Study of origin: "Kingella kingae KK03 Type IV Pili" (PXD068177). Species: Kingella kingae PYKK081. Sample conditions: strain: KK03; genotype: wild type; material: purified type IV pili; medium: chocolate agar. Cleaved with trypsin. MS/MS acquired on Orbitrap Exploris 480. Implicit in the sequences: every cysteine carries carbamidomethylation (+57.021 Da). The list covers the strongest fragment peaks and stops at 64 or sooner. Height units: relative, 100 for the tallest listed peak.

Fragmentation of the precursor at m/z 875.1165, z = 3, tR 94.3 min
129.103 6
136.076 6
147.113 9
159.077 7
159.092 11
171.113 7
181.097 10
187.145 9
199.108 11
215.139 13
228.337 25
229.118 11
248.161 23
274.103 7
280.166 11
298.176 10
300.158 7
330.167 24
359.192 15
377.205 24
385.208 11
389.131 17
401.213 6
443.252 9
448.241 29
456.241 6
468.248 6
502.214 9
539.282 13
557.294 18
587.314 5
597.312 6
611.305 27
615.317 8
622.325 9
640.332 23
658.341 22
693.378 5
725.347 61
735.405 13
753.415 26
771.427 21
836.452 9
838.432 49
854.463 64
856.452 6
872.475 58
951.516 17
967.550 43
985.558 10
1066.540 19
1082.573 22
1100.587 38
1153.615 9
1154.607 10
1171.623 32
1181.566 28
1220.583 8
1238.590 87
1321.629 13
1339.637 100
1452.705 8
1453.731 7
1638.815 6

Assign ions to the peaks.
1339.637 = y12; 1238.590 = y11; 854.463 = b9-H2O; 725.347 = y6; 872.475 = b9; 838.432 = y7; 967.550 = b10-H2O; 1100.587 = b11; 1171.623 = b12; 448.241 = y4; 1181.566 = y10; 611.305 = y5; 753.415 = b8-H2O; 377.205 = y3; 330.167 = int TLD; 640.332 = b7-H2O; 248.161 = y2; 1082.573 = b11-H2O; 658.341 = b7; 771.427 = b8; 1066.540 = y9; 557.294 = b6; 389.131 = int TGDD; 951.516 = y8; 359.192 = y3-H2O; 215.139 = int TL; 539.282 = b6-H2O; 1321.629 = y12-H2O; 385.208 = b4; 229.118 = int LD; 199.108 = b2; 280.166 = b3-H2O; 181.097 = b2-H2O; 298.176 = b3; 985.558 = b10; 147.113 = y1; 1153.615 = b12-H2O; 443.252 = int LTLD; 187.145 = int TL-CO; 1220.583 = y11-H2O; 300.158 = int LDA; 274.103 = int TGD; 171.113 = a2; 159.077 = int TG; 468.248 = b5-H2O; 129.103 = y1-H2O; 136.076 = imm(Y)

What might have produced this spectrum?
PTVSTATLTLDAITGDDLLNYAETK [very high]